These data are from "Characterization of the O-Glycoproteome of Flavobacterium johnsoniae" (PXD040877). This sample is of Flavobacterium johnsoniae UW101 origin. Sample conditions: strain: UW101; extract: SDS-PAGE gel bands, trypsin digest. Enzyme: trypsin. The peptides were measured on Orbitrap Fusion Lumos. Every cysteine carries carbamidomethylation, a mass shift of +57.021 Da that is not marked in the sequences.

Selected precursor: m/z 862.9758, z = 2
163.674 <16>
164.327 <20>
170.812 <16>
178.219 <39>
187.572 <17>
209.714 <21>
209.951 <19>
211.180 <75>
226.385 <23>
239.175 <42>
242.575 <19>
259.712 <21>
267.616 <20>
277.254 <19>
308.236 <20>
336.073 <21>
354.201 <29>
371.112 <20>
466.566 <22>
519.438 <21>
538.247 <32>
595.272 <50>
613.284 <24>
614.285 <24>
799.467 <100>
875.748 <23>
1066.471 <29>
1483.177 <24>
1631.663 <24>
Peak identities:
y(8) 799.467
b(2) +(+26.02)-VL 239.175
b(3) +D 354.201
b(6) +DSG 613.284
b(5)-H2O 538.247
b(6)-H2O 595.272
a(2) 211.180
Possible identities:
* (+26.02)-VLDDSGVTIPGANVTLK | tentative